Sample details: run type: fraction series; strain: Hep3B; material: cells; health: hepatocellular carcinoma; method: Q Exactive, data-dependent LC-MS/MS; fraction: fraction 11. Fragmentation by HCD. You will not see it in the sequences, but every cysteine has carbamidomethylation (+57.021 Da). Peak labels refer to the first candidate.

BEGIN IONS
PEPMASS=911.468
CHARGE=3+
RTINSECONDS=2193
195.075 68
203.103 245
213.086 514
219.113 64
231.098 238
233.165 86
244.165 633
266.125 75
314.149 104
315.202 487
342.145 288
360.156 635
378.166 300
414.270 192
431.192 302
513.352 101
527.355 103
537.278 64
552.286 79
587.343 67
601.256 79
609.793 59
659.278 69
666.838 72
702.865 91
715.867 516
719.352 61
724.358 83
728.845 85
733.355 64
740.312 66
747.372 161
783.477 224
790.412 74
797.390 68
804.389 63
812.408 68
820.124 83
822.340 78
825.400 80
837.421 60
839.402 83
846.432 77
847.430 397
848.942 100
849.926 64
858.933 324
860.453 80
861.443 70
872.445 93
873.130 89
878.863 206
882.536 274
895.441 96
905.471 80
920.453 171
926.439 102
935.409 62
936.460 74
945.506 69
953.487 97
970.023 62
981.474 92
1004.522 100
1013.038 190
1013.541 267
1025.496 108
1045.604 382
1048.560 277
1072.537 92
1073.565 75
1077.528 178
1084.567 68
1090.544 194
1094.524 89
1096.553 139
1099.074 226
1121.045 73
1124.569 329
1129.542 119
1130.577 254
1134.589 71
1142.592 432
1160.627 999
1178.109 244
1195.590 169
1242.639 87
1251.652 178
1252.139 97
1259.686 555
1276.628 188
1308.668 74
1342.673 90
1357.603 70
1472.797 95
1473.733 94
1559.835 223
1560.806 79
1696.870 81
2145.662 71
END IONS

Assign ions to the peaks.
y10: 1160.63
b3-H2O: 360.16
y2: 244.17
y11: 1259.69
b2-H2O: 213.09
y3: 315.20
y21(2+): 1142.59
y9: 1045.60
b4-H2O: 431.19
b3: 378.17
y19(2+): 1048.56
y8: 882.54
y18(2+) M+1: 1013.54
a2: 203.10
y22(2+): 1178.11
b2: 231.10
y20(2+): 1099.07
y7: 783.48
y14: 1559.84
y4: 414.27
y18(2+): 1013.04
y23(2+): 1251.65
y5: 527.36
y18-NH3(2+): 1004.52
y15(2+): 848.94
y13: 1472.80
b20-H2O(2+): 1094.52
y23-H2O(2+): 1242.64
b14-NH3(2+): 728.85
y15: 1696.87
parent-H2O(3+): 905.47
b13-NH3: 1357.60
int. FA: 219.11

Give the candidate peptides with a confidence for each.
ETFASTASQLHSNVVN[Deamidated]YVQQIVAPK (99%)